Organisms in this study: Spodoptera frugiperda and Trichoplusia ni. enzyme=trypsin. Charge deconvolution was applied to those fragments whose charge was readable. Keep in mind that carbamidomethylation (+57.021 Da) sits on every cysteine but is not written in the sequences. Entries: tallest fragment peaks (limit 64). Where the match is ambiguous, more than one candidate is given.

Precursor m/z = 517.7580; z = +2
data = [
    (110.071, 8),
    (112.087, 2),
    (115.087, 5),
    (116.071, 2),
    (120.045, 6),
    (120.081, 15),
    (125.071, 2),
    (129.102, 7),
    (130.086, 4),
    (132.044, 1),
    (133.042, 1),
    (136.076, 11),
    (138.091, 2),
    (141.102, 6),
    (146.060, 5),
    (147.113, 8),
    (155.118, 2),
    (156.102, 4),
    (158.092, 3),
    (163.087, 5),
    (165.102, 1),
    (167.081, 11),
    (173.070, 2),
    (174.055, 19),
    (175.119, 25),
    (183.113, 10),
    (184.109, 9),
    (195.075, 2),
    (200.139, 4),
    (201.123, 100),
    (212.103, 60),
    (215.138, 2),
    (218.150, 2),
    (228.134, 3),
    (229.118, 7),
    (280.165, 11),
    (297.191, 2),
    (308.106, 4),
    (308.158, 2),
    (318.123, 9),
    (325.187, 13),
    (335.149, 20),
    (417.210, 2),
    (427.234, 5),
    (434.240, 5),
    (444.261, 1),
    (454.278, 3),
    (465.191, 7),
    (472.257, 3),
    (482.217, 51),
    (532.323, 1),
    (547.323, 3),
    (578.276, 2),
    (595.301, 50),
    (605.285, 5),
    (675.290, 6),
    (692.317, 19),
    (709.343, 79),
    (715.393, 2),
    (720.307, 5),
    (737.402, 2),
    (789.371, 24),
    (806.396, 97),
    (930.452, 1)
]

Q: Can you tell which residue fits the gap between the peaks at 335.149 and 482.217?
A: gap=147.068; residue=phenylalanine (F); residue mass=147.068

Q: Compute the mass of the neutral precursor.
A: From (m/z − 1.00728) × 2 we get 1033.501 Da.

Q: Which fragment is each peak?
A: 112.087 = immonium R-NH3 | 120.081 = immonium F | 133.042 = immonium C(cam) | 158.092 = y1-NH3 | 175.119 = y1 | 184.109 = internal PN-CO | 200.139 = internal NI-CO | 201.123 = a2 | 212.103 = internal PN | 228.134 = internal NI | 229.118 = b2 | 308.106 = internal FC | 308.158 = b3-H2O | 318.123 = y2-NH3 | 325.187 = internal LPN | 335.149 = y2 | 465.191 = y3-NH3 | 472.257 = internal PNIF | 482.217 = y3 | 578.276 = y4-NH3 | 595.301 = y4 | 692.317 = y5-NH3 | 709.343 = y5 | 789.371 = y6-NH3 | 806.396 = y6

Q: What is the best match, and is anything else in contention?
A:
1. DLPNIFCR (prob. 0.99)

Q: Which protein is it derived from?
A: [histone H3]-dimethyl-L-lysine(9) demethylase (LOC118276070, A0A9R0F6Z2, Spodoptera frugiperda), residues 1239 to 1246; it is shared, with other genes numbering 1.

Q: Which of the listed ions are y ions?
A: y1, y2, y3, y4, y5 and y6.

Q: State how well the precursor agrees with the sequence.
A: m/z calculated: 517.7580. Resulting error: -0.1 ppm.

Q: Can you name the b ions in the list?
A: b2.